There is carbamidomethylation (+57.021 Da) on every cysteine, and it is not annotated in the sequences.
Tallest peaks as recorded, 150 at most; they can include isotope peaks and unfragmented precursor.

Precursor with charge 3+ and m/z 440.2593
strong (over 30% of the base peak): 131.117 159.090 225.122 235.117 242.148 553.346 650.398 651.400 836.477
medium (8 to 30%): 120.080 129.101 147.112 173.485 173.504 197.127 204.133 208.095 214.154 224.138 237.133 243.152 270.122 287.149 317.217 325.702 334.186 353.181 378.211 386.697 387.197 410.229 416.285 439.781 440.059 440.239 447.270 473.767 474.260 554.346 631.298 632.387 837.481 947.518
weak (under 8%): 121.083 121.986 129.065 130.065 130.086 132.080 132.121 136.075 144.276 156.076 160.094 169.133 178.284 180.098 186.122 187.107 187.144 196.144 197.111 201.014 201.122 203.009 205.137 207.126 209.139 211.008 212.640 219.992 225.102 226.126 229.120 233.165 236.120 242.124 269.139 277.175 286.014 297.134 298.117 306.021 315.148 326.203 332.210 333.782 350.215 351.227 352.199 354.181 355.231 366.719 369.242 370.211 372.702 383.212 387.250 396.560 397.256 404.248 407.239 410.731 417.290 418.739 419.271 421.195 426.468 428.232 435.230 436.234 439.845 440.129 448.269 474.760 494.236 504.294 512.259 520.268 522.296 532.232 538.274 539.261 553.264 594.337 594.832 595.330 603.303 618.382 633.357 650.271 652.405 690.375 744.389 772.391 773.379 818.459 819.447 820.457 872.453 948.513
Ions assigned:
  147.112 y1+ +K
  204.133 y2+ +G
  317.217 y3+ +L
  416.285 y4+ +V
  553.346 y5+ +H
  277.175 y5++
  650.398 y6+ +P
  325.702 y6++
  836.477 y7+ +W
  418.739 y7++
  242.148 b2+ +IQ
  355.231 b3+ +L
  129.101 y1-H2O+
  130.086 y1-NH3+
  186.122 y2-H2O+
  187.107 y2-NH3+
  819.447 y7-NH3+
  410.229 y7-NH3++
  947.518 y8-NH3+
  474.260 y8-NH3++
  224.138 b2-H2O+
  225.122 b2-NH3+
  214.154 a2+
  209.139 int HV-CO
  235.117 int PH
  237.133 int HV
  334.186 int PHV
  350.215 int HVL
  407.239 int HVLG
  421.195 int WPH
  447.270 int PHVL
  504.294 int PHVLG
  520.268 int WPHV
  159.090 imm. W
  160.094 imm. W 13C
  205.137 y2+ 13C
  226.126 b2-NH3+ 13C
  236.120 int PH 13C
  243.152 b2+ 13C
  326.203 y6++ 13C
  410.731 y7-NH3++ 13C
  417.290 y4+ 13C
  474.760 y8-NH3++ 13C
  554.346 y5+ 13C
  651.400 y6+ 13C
  652.405 y6+ 13C2
  820.457 y7-NH3+ 13C
  837.481 y7+ 13C
  948.513 y8-NH3+ 13C
Top candidate: IQLQWPHVLGK
Match probability: 0.99
Mods: none
Mass error: +0.2 ppm
Protein: Acyloxyacyl hydrolase (Aoah, O35298)
Species: Mus musculus
Observed mass: 1317.756 Da

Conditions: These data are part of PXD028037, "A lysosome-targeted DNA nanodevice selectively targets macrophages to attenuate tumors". Organism(s): Mus musculus. The peptides come from proteins digested with trypsin. Instrument: Orbitrap Fusion Lumos, HCD.